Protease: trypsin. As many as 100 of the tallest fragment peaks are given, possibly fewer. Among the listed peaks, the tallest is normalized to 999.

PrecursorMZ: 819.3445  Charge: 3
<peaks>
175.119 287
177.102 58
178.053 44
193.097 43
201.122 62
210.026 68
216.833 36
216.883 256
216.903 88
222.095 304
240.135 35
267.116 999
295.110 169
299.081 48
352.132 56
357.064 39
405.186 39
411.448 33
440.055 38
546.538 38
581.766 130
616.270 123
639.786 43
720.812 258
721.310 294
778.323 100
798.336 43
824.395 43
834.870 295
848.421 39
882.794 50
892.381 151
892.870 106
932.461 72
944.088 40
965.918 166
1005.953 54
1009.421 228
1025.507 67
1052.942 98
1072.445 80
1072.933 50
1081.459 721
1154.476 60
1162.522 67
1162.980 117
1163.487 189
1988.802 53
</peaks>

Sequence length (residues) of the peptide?
19 residues in total.

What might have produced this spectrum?
MYGSSFDLDYDFQRDYYDR (prob. 99%)

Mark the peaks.
y(1)+ = 175.119, a(2)+ = 267.116, b(2)+ = 295.110, b(3)+ = 352.132, y(8)++ = 581.766, y(4)+ = 616.270, y(10)++ = 720.812, y(17)+++ = 721.310, y(11)++ = 778.323, y(12)++ = 834.870, y(13)++ = 892.381, y(14)++ = 965.918, y(15)++ = 1009.421, y(16)++ = 1052.942, y(17)-H2O++ = 1072.445, y(17)-NH3++ = 1072.933, y(17)++ = 1081.459, y(18)-NH3++ = 1154.476, y(8)+ = 1162.522, y(18)++ = 1162.980, y(18)++ 13C = 1163.487